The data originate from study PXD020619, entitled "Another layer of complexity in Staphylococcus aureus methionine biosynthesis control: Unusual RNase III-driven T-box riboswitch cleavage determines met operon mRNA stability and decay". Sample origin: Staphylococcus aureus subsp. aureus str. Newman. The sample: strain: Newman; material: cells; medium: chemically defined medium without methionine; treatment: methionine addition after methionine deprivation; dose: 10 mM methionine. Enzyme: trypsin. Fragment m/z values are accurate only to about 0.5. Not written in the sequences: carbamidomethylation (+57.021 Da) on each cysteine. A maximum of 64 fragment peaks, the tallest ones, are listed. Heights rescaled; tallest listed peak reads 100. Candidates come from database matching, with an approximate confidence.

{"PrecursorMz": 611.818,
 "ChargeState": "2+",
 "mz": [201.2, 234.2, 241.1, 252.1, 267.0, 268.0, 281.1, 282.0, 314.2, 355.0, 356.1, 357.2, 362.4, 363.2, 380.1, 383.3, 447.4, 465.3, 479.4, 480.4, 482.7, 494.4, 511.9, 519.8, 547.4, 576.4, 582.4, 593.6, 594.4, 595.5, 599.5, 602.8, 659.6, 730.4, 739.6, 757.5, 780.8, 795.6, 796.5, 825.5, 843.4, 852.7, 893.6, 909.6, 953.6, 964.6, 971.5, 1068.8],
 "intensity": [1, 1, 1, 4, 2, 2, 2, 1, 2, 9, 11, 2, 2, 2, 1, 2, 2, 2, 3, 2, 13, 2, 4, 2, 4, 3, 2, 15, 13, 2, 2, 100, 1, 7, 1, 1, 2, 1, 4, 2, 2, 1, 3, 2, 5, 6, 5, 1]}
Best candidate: EEAYDK[Label:13C(6)15N(2)]VQPK[Label:13C(6)15N(2)] (almost certain, 98%)
Calculated mass: 1221.6212 Da; Explained intensity: 59%; Backbone bonds with an ion: 7 of 9; Organism: Staphylococcus aureus; Measured neutral mass: 1221.621 Da; Residues the ladder does not order: D5-K6, P9-K10
Ion assignments: 252.1 [y2]; 465.3 [a4]; 479.4 [y4]; 482.7 [y8++]; 547.4 [y9++]; 602.8 [precursor-H2O++]; 730.4 [y6]; 843.4 [b7]; 893.6 [y7]; 953.6 [b8-H2O]; 964.6 [y8]; 971.5 [b8]